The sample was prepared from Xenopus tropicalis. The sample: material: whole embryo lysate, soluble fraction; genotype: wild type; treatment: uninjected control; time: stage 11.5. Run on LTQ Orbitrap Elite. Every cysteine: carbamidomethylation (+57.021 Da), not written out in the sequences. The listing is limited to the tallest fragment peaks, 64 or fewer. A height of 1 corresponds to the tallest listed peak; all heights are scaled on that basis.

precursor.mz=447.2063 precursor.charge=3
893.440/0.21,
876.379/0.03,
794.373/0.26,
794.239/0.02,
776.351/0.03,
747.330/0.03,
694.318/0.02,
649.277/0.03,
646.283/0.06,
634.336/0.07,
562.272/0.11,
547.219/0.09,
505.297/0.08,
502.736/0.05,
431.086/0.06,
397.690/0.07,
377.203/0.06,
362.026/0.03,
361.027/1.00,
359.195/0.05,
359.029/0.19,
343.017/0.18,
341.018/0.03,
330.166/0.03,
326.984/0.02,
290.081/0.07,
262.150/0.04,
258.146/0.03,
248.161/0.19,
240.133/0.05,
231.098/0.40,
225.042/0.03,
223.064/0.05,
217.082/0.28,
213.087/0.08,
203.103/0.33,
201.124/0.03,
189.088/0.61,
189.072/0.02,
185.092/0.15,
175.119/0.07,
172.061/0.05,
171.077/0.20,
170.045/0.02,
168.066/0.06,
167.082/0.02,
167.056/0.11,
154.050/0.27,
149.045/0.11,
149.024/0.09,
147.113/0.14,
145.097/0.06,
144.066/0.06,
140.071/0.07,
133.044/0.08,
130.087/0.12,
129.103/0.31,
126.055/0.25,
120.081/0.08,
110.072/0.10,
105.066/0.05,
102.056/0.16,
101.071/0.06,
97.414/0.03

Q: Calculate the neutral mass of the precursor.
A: That works out to 1338.597 Da: (m/z − 1.00728) × 3.

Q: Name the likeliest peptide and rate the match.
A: SETEVCEKETK
Assignment confidence: 99%

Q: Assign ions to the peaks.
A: 189.088: a2 | 129.103: y1-H2O | 217.082: b2 | 794.373: y6 | 893.440: y7 | 248.161: y2 | 102.056: imm(E) | 147.113: y1 | 130.087: y1-NH3 | 562.272: y9^2+ | 547.219: internal-CEKE | 133.044: imm(C(cam)) | 505.297: y4 | 634.336: y5 | 397.690: y6^2+ | 377.203: y3 | 359.195: y3-H2O | 502.736: y8-H2O^2+ | 330.166: internal-TEV

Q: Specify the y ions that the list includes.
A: y1, y2, y3, y4, y5, y6, y7 and y9.